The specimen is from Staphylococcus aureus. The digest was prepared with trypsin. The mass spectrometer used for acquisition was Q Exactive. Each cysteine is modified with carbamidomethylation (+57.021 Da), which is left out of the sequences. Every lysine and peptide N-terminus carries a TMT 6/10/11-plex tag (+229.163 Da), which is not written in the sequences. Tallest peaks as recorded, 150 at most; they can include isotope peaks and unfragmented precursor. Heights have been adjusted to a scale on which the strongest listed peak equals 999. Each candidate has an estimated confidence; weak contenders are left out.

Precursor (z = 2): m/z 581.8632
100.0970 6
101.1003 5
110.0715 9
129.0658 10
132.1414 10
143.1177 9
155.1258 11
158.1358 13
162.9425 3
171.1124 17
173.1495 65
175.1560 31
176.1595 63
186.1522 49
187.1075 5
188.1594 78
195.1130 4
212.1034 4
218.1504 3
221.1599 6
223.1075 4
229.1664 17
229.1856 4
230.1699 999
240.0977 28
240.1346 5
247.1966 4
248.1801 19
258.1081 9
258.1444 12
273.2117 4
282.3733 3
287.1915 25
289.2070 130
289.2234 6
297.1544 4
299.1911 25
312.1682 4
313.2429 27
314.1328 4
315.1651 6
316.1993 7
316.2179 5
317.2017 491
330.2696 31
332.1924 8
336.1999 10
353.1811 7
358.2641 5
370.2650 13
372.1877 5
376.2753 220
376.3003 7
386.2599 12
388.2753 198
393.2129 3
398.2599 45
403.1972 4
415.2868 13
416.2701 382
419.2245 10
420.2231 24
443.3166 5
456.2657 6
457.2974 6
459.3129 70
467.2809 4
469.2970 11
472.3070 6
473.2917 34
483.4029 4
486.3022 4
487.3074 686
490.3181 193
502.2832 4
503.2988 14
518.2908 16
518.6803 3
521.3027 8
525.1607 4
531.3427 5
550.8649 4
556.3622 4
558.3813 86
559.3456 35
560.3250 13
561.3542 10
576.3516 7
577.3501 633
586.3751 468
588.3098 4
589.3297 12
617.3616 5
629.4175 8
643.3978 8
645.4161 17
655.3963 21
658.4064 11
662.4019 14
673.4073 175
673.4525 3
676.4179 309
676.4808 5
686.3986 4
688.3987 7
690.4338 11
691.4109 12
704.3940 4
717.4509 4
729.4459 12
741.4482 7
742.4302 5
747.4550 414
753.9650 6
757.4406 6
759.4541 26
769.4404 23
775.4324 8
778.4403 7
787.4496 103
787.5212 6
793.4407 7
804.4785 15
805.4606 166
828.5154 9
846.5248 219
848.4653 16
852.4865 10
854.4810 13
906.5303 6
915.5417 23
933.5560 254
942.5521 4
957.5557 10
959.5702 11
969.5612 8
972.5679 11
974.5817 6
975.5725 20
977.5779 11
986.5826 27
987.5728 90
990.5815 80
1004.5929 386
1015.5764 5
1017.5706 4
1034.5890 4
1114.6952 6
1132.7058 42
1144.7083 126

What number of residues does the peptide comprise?
Peptide length = 7 residues.

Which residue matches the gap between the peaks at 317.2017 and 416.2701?
The interval measures 99.0684 and matches valine (V), residue mass 99.0684.

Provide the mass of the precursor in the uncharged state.
The expression (m/z − 1.00728) × 2 evaluates to 1161.712 Da.

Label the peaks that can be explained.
{"376.2753": "y1", "490.3181": "y2", "577.3501": "y3", "676.4179": "y4", "747.4550": "y5", "846.5248": "y6", "317.2017": "b1", "416.2701": "b2", "487.3074": "b3", "586.3751": "b4", "673.4073": "b5", "787.4496": "b6", "358.2641": "y1-H2O", "472.3070": "y2-H2O", "473.2917": "y2-NH3", "560.3250": "y3-NH3", "658.4064": "y4-H2O", "729.4459": "y5-H2O", "828.5154": "y6-H2O", "398.2599": "b2-H2O", "469.2970": "b3-H2O", "655.3963": "b5-H2O", "769.4404": "b6-H2O", "289.2070": "a1", "388.2753": "a2", "459.3129": "a3", "558.3813": "a4", "645.4161": "a5", "759.4541": "a6", "143.1177": "internal VA-CO", "171.1124": "internal VA", "187.1075": "internal VS", "240.1346": "internal AVS-H2O", "258.1444": "internal AVS", "372.1877": "internal AVSN", "230.1699": "whole tag"}

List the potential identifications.
SVAVSNK, probability 0.99